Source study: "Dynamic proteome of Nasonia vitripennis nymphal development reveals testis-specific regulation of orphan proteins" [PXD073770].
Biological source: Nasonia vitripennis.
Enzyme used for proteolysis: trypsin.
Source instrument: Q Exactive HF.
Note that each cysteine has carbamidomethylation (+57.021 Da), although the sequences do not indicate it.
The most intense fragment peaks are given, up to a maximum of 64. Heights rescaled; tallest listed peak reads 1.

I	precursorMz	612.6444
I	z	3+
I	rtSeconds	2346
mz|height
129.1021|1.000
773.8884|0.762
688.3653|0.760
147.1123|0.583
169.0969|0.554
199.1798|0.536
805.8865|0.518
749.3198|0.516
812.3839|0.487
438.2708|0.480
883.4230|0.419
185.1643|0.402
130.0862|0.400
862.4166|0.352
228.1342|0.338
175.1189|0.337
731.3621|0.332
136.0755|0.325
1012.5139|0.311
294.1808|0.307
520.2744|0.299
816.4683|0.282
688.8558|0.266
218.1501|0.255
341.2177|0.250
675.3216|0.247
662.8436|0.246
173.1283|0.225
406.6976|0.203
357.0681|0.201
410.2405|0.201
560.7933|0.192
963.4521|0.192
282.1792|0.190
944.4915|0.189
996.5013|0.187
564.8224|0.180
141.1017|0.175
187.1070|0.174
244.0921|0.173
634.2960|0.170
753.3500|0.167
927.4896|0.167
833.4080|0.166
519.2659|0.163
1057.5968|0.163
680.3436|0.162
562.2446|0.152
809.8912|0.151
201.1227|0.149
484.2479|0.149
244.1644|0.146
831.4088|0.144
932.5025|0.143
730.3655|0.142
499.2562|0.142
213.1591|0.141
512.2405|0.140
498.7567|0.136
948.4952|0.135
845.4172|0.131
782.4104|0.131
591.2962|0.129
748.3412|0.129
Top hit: SSSLHYAACFGRPAIAK
Confidence in the match: 0.90
Mods: only the fixed ones; Chemical formula: C81H126N24O23S; Calculated mass: 1834.9148 Da; Mass error: -1.9 ppm; Matched intensity: 24%; Bond coverage: 5 of 16; Order not shown by the fragments: S1-L4, Y6-A14
Fragment matches:
y1 147.11
y2 218.15
y12 2+ 662.84
y13 2+ 731.36
b5 512.24
b14 2+ 753.35
b15 2+ 809.89
b16 2+ 845.42
y1-H2O 129.10
y1-NH3 130.09
y2-NH3 201.12
b3-H2O 244.09
a5 484.25
Y immonium 136.08
Apparently also in the isolation window: AGVLAHLEEER, 2+, precursor 612.32. Ions: y1 175.12, b3 228.13, b4 341.22, y4 562.24, y6 812.38, y7 883.42